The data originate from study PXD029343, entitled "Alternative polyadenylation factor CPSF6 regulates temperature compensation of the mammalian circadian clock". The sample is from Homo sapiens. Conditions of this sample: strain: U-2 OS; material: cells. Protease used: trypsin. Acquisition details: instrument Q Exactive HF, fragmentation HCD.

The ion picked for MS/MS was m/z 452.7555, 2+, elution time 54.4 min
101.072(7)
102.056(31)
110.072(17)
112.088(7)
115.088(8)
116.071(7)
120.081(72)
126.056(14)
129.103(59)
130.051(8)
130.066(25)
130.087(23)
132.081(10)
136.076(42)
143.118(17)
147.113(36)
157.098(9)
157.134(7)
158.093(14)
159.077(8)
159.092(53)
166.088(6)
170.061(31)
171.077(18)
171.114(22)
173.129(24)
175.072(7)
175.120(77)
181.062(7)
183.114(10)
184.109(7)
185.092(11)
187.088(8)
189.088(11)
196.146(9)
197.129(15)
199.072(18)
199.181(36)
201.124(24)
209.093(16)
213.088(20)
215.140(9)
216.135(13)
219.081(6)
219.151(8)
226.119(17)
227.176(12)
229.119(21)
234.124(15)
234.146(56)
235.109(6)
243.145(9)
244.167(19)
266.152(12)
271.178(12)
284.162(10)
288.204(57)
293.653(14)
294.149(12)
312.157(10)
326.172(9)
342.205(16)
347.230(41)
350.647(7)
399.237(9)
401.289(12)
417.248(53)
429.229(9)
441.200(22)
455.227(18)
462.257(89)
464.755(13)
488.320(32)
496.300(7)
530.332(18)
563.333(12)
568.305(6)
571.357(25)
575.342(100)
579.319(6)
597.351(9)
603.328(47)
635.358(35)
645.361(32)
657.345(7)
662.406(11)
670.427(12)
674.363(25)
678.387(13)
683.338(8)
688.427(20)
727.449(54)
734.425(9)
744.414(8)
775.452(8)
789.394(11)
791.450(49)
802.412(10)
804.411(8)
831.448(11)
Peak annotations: {"147.113": "y1", "234.146": "y2", "347.230": "y3", "462.257": "y4", "575.342": "y5", "688.427": "y6", "775.452": "y7", "129.103": "y1-H2O", "130.087": "y1-NH3", "216.135": "y2-H2O", "199.072": "b2-H2O", "312.157": "b3-H2O", "102.056": "a1", "189.088": "a2", "342.205": "internal ILD"}
Rank 1: ESILDLSK
Match confidence: confident
Precursor mass error: +5.7 ppm
Explained intensity: 26%
Cleavages seen: 7 of 7
Protein: U6 snRNA-associated Sm-like protein LSm7 (LSM7, Q9UK45)
Taxon: Homo sapiens
Probably co-isolated: IGVM[Oxidation]SLIR, charge 2, m/z 452.77; its peaks: b2 171.114, y1 175.120, y2 288.204, y3 401.289, y4 488.320, y5 635.358, y6 734.425, y7 791.450